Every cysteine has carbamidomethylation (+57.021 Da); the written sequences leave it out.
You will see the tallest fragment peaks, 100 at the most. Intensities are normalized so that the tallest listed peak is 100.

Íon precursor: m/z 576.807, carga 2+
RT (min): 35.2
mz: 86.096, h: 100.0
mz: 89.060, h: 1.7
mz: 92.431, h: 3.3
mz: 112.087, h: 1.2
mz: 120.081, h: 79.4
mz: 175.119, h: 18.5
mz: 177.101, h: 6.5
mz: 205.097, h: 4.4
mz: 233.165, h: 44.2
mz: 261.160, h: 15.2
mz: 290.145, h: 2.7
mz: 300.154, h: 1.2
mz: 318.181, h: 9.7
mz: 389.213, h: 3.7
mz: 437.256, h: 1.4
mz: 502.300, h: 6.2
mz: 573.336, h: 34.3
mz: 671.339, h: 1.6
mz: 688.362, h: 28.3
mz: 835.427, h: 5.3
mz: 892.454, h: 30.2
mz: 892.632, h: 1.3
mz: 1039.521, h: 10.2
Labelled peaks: y1 +R = 175.119 | y2 +D = 290.145 | y3 +V = 389.213 | y4 +L = 502.300 | y5 +A = 573.336 | y6 +N(+0.98) = 688.362 | y7 +F = 835.427 | y8 +G = 892.454 | y9 +F = 1039.521 | b2 +IF = 261.160 | b3 +G = 318.181 | y6-NH3 = 671.339 | a2 = 233.165 | internal FG-CO = 177.101 | internal FG = 205.097 | internal N(+0.98)AL = 300.154 | immonium L/I = 86.096 | immonium R-NH3 = 112.087 | immonium F = 120.081
Peptide candidates:
- IFGFN(+0.98)ALVDR	0.99
PTMs: deamidation on N5; Chemical formula: C54H81N13O15; Theoretical neutral mass: 1151.5975 Da; Explained intensity: 98%; Cleavages seen: 9 of 9; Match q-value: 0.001; From protein: Urease subunit alpha (ureA, P14916); Residues: 195-204; Species: Helicobacter pylori; Order not fixed by the main ion series: none

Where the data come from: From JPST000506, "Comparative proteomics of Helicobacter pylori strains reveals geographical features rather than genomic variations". Sample conditions: organism: Helicobacter pylori. Digestion enzyme: trypsin.